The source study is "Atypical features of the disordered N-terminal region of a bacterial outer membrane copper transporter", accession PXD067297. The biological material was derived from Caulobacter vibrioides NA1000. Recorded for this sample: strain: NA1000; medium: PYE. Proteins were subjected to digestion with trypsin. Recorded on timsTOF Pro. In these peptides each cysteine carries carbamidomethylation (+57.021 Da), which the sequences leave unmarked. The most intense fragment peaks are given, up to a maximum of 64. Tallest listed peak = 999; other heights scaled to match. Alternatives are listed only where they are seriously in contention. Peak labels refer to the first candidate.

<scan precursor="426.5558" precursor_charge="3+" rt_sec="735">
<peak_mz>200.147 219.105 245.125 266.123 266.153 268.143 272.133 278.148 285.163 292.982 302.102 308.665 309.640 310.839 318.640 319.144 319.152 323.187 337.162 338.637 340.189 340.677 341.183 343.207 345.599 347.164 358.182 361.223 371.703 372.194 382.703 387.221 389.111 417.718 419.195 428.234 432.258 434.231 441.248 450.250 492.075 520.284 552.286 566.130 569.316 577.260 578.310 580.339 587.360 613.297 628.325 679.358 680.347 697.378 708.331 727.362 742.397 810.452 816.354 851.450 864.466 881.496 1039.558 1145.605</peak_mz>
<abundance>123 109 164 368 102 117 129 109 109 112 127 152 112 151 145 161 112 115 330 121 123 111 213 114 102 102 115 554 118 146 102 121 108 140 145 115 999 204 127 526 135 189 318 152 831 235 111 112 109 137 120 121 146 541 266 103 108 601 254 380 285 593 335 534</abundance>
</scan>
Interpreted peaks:
361.223: y3
432.258: y4
569.316: y5
285.163: y5++
697.378: y6
810.452: y7
881.496: y8
441.248: y8++
245.125: y2-NH3
343.207: y3-H2O
552.286: y5-NH3
679.358: y6-H2O
680.347: y6-NH3
340.189: y6-H2O++
340.677: y6-NH3++
864.466: y8-NH3
337.162: int QHA
450.250: int HAIQ
Likeliest peptide: MAGHAIQHAVSR
ID confidence: confident, 99%
Modified residues: none
Elemental formula: C53H88N20O15S
Calculated monoisotopic mass: 1276.6459 Da
Share of listed intensity explained: 47%
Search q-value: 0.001
Observed mass: 1276.646 Da
Termini: one end was not made by the enzyme